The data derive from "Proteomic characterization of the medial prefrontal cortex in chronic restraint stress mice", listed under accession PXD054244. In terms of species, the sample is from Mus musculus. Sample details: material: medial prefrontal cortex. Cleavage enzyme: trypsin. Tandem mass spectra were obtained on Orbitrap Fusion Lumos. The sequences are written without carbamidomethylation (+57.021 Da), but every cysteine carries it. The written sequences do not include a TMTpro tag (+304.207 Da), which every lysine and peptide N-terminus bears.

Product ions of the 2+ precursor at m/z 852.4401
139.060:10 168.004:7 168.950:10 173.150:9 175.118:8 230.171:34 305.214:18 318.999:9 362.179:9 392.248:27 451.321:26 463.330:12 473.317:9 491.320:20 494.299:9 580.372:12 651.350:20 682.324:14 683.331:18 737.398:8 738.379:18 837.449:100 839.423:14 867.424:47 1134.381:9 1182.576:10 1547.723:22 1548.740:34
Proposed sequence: SVCSEPCEK
Conf.: confident
Other contenders: none in contention
Mods: only the fixed ones | Elemental formula: C58[13C]14H120N14[15N]4O24S2 | Theoretical neutral mass: 1702.8515 Da | Matched intensity: 56% | From protein: Metabotropic glutamate receptor 5 (Grm5, Q3UVX5) | Neutral mass: 1702.866 Da
Assignments: 451.321 [y1], 580.372 [y2], 837.449 [y4], 392.248 [b1], 491.320 [b2], 651.350 [b3], 738.379 [b4], 867.424 [b5], 839.423 [a5], 305.214 [whole tag]